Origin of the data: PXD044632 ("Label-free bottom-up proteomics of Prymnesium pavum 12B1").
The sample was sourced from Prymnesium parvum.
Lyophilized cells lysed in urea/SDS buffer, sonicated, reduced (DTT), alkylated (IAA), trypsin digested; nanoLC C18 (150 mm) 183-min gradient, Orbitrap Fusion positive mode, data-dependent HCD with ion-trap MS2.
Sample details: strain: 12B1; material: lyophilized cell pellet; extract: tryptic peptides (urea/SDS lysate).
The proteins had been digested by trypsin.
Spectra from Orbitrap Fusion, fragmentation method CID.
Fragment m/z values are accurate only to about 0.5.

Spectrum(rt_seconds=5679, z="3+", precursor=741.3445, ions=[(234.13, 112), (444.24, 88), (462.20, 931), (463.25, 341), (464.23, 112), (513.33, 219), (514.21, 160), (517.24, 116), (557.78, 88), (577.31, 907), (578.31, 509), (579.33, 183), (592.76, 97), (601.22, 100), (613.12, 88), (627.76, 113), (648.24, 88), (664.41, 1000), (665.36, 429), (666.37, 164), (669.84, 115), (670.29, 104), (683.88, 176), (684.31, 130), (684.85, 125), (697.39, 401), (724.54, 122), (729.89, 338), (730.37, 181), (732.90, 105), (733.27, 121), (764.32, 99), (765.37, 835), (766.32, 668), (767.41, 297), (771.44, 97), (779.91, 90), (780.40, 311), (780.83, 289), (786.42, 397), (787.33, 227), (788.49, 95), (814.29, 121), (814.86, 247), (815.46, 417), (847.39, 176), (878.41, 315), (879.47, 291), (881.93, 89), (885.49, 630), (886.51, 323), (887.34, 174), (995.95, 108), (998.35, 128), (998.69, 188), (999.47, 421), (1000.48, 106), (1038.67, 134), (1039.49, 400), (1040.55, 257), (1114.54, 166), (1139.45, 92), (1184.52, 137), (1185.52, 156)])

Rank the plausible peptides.
VADQVSDAVLDAC(cam)LTSDPMSK
Reliability: 99%

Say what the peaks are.
234.13 y2, 444.24 y4-H2O, 462.20 y4, 463.25 y4 isotope, 513.33 b5, 577.31 y5, 592.76 b12++, 613.12 y11++, 664.41 y6, 665.36 y6 isotope, 697.39 b7-H2O, 765.37 y7, 779.91 b15++, 786.42 b8, 787.33 b8 isotope, 878.41 y8, 885.49 b9, 886.51 b9 isotope, 998.69 b10, 1038.67 b20++, 1184.52 b12

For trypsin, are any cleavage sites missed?
Count: 0.

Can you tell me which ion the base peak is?
The peak at m/z 664.41 is assigned to y6, which represents the last 6 residues (SDPMSK), charge 1+.